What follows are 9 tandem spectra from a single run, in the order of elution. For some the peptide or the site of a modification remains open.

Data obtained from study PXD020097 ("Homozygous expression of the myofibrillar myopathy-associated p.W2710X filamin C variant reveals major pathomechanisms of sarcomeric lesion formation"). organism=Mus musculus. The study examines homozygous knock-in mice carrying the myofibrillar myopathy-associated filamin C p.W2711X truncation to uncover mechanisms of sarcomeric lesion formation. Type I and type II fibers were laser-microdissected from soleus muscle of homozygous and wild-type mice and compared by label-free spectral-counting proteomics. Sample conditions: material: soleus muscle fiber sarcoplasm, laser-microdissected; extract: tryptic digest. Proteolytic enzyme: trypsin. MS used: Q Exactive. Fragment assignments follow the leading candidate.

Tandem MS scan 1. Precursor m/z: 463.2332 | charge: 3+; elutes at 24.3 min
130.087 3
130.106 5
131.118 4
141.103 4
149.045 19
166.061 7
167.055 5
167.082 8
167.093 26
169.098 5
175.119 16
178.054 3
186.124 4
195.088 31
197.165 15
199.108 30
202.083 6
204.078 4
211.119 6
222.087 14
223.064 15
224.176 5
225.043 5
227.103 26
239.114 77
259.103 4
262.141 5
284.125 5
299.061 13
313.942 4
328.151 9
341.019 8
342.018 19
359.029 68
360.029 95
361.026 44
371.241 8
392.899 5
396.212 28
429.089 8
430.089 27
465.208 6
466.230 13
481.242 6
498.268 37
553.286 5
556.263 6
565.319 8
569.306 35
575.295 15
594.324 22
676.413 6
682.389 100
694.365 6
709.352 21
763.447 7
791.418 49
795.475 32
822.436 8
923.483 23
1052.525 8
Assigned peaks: 466.230 -> y3+ +FD(+57.02)K, 594.324 -> y4+ +K, 709.352 -> y5+ +D, 822.436 -> y6+ +L, 923.483 -> y7+ +T, 1052.525 -> y8+ +E, 575.295 -> y9++ +P, 239.114 -> b2+ +TH, 465.208 -> b4+ +PE, 130.087 -> y1-NH3+, 211.119 -> a2+
Putative IDs:
* THPETLDKFD(+57.02)K: 45%
* THPETLDK(+57.02)FDK: 15%
* THPETLDKFDK(+57.02): 5%
The site of the modification is ambiguous.

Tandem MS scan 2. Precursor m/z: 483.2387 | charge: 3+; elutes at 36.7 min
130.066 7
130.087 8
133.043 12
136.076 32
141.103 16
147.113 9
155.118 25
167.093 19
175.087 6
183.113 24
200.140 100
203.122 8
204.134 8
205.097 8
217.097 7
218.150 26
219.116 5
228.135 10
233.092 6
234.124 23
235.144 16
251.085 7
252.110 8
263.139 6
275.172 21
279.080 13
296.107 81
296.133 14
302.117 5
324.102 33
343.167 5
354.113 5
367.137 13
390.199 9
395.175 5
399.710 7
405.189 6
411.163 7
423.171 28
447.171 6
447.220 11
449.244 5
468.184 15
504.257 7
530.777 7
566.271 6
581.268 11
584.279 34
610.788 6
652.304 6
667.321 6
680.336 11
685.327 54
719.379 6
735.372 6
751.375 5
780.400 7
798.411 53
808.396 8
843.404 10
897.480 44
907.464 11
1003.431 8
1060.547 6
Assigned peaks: 147.113 -> y1+ +K, 218.150 -> y2+ +A, 390.199 -> y3+ +D(+57.02), 447.220 -> y4+ +G, 584.279 -> y5+ +H, 685.327 -> y6+ +T, 343.167 -> y6++, 798.411 -> y7+ +I, 399.710 -> y7++, 897.480 -> y8+ +V, 449.244 -> y8++, 1060.547 -> y9+ +Y, 530.777 -> y9++, 610.788 -> y10++ +C(+57.02), 228.135 -> b2+ +NI, 130.087 -> y1-NH3+, 566.271 -> y5-H2O+, 780.400 -> y7-H2O+, 200.140 -> a2+, 235.144 -> internal YV-CO, 263.139 -> internal YV, 296.107 -> internal C(+57.02)Y-CO, 296.133 -> internal THG, 324.102 -> internal C(+57.02)Y, 367.137 -> internal HGD(+57.02), 423.171 -> internal C(+57.02)YV, 468.184 -> internal THGD(+57.02), 133.043 -> imm. C(cam), 136.076 -> imm. Y
Putative IDs:
* NIC(+57.02)YVITHGD(+57.02)AK: 40%
* NIC(+57.02)YVITH(+57.02)GDAK: 30%
The site of the modification is ambiguous.

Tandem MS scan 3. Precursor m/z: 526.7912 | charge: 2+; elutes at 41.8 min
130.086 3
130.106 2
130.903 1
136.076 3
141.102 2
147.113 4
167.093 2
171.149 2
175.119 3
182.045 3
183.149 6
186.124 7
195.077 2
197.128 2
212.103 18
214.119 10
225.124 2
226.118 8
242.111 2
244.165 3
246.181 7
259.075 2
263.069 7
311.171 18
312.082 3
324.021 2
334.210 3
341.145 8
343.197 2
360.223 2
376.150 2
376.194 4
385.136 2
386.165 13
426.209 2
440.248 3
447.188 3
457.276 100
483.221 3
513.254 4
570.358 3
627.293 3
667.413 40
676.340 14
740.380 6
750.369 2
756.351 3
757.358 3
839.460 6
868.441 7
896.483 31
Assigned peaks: 147.113 -> y1+ +K, 246.181 -> y2+ +V, 360.223 -> y3+ +N, 457.276 -> y4+ +P, 570.358 -> y5+ +I, 667.413 -> y6+ +P, 334.210 -> y6++, 839.460 -> y8+ +GD, 896.483 -> y9+ +G, 214.119 -> b2+ +(+57.02)-VG, 386.165 -> b4+ +GD, 483.221 -> b5+ +P, 130.086 -> y1-NH3+, 343.197 -> y3-NH3+, 440.248 -> y4-NH3+, 186.124 -> a2+, 212.103 -> internal PN, 311.171 -> internal PNV
Putative IDs:
* (+57.02)-VGGDPIPNVK: 75%

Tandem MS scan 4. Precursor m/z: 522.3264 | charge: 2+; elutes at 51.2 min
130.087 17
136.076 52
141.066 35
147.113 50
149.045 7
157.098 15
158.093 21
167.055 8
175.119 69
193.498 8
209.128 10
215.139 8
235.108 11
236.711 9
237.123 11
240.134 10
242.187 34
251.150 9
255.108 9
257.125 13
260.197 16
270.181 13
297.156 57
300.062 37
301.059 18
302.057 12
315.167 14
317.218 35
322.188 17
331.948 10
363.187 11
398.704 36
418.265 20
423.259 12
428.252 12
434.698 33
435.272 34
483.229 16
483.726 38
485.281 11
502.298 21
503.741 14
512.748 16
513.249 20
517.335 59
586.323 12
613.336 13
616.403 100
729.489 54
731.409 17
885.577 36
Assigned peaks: 147.113 -> y1+ +K, 260.197 -> y2+ +L, 317.218 -> y3+ +G, 418.265 -> y4+ +T, 517.335 -> y5+ +V, 616.403 -> y6+ +V, 729.489 -> y7+ +L, 885.577 -> y8+ +K(+27.99), 315.167 -> b3+ +GTK(+27.99), 428.252 -> b4+ +L, 130.087 -> y1-NH3+, 242.187 -> y2-H2O+, 141.066 -> b2-H2O+, 297.156 -> b3-H2O+, 270.181 -> internal K(+27.99)L
Putative IDs:
* GTK(+27.99)LVVTGLK: 90%
Bond coverage: 8 of 9

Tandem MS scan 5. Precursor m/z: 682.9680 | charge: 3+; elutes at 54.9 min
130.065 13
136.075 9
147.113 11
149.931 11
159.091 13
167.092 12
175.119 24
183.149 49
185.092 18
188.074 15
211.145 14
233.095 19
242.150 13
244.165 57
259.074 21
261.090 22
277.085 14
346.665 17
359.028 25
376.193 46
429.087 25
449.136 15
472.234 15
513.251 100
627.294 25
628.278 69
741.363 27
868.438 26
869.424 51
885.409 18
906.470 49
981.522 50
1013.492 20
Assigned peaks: 175.119 -> y1+ +R, 376.193 -> y3+ +SN, 513.251 -> y4+ +H, 628.278 -> y5+ +N(+0.98), 741.363 -> y6+ +L, 869.424 -> y7+ +Q, 277.085 -> b2+ +M(+15.99)E, 449.136 -> b4+ +GD, 259.074 -> b2-H2O+, 233.095 -> internal EM-CO, 242.150 -> internal IQ, 261.090 -> internal EM
Putative IDs:
* M(+15.99)EGDLNEMEIQLN(+0.98)HSNR: 45%
* M(+15.99)EGDLN(+0.98)EMEIQLNHSNR: 30%
* MEGDLNEM(+15.99)EIQLN(+0.98)HSNR: 10%
* M(+15.99)EGDLNEMEIQLNHSNR selected as M+1: 5%

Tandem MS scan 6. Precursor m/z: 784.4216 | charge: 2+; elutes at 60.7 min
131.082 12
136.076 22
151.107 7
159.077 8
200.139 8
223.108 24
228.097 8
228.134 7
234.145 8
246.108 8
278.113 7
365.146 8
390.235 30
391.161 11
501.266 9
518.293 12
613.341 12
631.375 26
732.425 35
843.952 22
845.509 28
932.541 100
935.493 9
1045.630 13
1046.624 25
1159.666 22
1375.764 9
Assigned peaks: 234.145 -> y2+ +SK, 390.235 -> y3+ +K(+27.99), 518.293 -> y4+ +Q, 631.375 -> y5+ +L, 732.425 -> y6+ +T, 845.509 -> y7+ +L, 932.541 -> y8+ +S, 1045.630 -> y9+ +L, 1159.666 -> y10+ +N, 159.077 -> b2+ +SA, 246.108 -> b3+ +S, 501.266 -> y4-NH3+, 228.097 -> b3-H2O+, 391.161 -> b4-H2O+, 131.082 -> a2+, 200.139 -> internal NL-CO, 228.134 -> internal NL, 278.113 -> internal YN, 365.146 -> internal SYN, 136.076 -> imm. Y
Putative IDs:
* SASYNLSLTLQK(+27.99)SK: 90%
Bond coverage: 11 of 13

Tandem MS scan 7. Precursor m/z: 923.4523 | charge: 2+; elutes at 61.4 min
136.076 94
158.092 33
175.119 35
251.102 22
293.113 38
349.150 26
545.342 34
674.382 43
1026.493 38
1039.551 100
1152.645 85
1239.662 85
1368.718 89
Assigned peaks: 175.119 -> y1+ +R, 545.342 -> y4+ +TLK(+27.99), 674.382 -> y5+ +E, 1039.551 -> y8+ +DHL, 1152.645 -> y9+ +L, 1239.662 -> y10+ +S, 1368.718 -> y11+ +E, 349.150 -> b3+ +NAY, 158.092 -> a2+, 293.113 -> internal YE, 136.076 -> imm. Y
Putative IDs:
* NAYEESLDHLETLK(+27.99)R: 90%
Bond coverage: 8 of 14

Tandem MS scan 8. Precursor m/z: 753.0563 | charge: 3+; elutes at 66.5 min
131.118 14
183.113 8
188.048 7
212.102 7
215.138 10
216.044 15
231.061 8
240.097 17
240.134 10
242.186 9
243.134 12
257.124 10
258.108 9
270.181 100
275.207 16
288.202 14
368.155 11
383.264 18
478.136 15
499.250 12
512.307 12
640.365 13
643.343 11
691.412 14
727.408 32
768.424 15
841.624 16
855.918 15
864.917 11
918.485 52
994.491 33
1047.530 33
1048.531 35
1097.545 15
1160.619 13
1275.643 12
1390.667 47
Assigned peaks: 275.207 -> y2+ +KK, 918.485 -> y8+, 1047.530 -> y9+ +E, 1160.619 -> y10+ +L, 1275.643 -> y11+ +D, 1390.667 -> y12+ +D, 994.491 -> y17++, 270.181 -> b2+ +(+27.99)-IK, 383.264 -> b3+ +L, 512.307 -> b4+ +E, 640.365 -> b5+ +Q, 768.424 -> b6+ +Q, 1097.545 -> b9+ +VDD, 643.343 -> y5-H2O+, 864.917 -> y15-NH3++, 242.186 -> a2+, 215.138 -> internal LE-CO, 231.061 -> internal DD, 240.097 -> internal EQ-H2O, 243.134 -> internal LE, 257.124 -> internal QQ, 258.108 -> internal EQ, 499.250 -> internal LEQQ, 1048.531 -> y9+ isotope
Putative IDs:
* (+27.99)-IKLEQQVDDLEGSLEQEKK: 85%
Bond coverage: 11 of 18

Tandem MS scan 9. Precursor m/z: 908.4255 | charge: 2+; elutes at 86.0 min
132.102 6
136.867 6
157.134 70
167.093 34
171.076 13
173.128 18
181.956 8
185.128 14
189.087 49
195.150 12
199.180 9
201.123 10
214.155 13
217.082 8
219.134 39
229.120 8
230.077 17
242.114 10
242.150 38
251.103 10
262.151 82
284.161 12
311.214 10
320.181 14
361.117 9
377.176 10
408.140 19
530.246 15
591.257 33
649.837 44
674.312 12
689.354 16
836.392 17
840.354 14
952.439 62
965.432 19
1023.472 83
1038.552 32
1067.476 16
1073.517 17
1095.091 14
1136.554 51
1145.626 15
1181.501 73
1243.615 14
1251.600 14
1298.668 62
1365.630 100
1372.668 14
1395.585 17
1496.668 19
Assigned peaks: 132.102 -> y1+ +I, 219.134 -> y2+ +S, 320.181 -> y3+ +T, 185.128 -> b2+ +AI, 530.246 -> b5+ +SEE, 952.439 -> b8+ +LDH(+57.02), 1023.472 -> b9+ +A, 1136.554 -> b10+ +L, 1365.630 -> b12+ +ND, 1496.668 -> b13+ +M, 201.123 -> y2-H2O+, 674.312 -> b12-H2O++, 157.134 -> a2+, 361.117 -> internal NDM
Putative IDs:
* AISEELDH(+57.02)ALNDMTSI: 60%
* AISEELD(+57.02)HALNDMTSI: 10%
The site of the modification is ambiguous.